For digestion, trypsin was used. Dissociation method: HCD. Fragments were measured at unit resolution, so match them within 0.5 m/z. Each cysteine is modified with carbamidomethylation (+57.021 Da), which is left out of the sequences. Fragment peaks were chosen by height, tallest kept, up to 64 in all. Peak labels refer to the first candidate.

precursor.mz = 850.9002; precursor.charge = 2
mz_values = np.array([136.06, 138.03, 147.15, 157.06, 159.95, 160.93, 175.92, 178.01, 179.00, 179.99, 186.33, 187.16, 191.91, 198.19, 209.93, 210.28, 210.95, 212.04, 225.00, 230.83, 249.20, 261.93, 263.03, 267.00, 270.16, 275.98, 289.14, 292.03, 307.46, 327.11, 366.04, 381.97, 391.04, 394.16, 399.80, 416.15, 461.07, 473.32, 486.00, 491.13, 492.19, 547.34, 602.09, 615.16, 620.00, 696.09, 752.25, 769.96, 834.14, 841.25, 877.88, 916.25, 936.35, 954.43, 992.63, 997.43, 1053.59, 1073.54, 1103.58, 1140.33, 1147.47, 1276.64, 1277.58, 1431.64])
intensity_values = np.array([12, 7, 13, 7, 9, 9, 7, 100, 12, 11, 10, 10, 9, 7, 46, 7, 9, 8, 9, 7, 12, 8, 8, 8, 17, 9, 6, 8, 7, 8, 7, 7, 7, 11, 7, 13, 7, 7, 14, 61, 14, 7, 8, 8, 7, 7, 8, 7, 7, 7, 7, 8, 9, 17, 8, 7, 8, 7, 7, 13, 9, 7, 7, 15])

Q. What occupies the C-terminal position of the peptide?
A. Lysine (K)

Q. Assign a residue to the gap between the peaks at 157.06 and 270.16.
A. Difference 113.10, in line with leucine or isoleucine (L/I) (residue mass 113.08).

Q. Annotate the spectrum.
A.
mz,ion
147.15,y1 +K
394.16,y3 +SC
491.13,y4 +P
1053.59,y9
1140.33,y10 +S
1431.64,y12 +YQ
157.06,b2 +GV
270.16,b3 +I
289.14,y2-H2O
473.32,y4-H2O
136.06,Y immonium
492.19,y4 13C

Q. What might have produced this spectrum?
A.
  GVIYQSGETFQPSCK (99%)

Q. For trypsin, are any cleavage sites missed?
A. The peptide contains none.

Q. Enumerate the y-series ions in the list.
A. y1, y3, y4, y9, y10 and y12.

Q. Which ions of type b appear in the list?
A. b2 and b3.

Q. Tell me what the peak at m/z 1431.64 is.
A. The identity of the m/z 1431.64 peak is y12: the last 12 residues (YQSGETFQPSCK), charge 1+.